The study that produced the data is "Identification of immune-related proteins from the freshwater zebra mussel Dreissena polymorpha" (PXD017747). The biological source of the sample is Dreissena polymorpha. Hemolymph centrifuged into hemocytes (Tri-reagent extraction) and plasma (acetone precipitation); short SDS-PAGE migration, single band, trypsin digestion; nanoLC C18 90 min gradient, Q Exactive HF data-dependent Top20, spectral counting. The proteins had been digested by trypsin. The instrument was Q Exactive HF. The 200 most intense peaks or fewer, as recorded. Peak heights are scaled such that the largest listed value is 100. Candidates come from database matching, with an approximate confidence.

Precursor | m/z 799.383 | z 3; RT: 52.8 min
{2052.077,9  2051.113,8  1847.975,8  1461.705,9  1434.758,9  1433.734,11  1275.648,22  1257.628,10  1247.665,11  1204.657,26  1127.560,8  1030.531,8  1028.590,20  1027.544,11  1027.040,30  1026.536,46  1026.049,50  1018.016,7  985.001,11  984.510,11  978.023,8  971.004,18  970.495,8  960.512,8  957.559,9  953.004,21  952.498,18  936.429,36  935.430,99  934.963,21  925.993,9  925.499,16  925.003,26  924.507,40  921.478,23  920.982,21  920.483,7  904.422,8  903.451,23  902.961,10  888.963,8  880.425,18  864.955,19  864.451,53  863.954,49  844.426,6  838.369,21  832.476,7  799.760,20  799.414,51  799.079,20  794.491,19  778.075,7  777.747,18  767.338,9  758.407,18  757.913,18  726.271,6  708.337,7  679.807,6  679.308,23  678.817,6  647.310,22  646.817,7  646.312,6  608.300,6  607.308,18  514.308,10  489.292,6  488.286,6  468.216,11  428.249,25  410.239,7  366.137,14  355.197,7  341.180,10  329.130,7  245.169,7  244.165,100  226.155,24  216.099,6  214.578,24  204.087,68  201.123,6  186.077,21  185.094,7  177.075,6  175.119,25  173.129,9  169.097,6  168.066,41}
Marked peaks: [(173.129, "a2"), (201.123, "b2"), (329.130, "internal PAC[Carbamidomethyl]"), (468.216, "y9++"), (607.308, "y6"), (767.338, "y7"), (794.491, "b7"), (838.369, "y8"), (935.430, "y9"), (936.429, "y9 isotope"), (957.559, "b8"), (1028.590, "b9"), (1247.665, "a11"), (1257.628, "b11-H2O"), (1275.648, "b11"), (1433.734, "a12"), (1461.705, "b12")]
Proposed peptide: VTNRPILYAC[Carbamidomethyl]SWPAC[Carbamidomethyl]SGSQTK
Probability: 0.90
Modified residues: carbamidomethylation on C10 and carbamidomethylation on C15
Molecular formula: C103H162N30O32S2
Calculated monoisotopic mass: 2395.1413 Da
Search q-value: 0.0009
Protein match: Alpha-galactosidase (DPMN_107322, A0A9D4K6V2)
Taxon: Dreissena polymorpha
Stretches of unproven order: V1-T2, N3-L7, C10-S11, S16-K21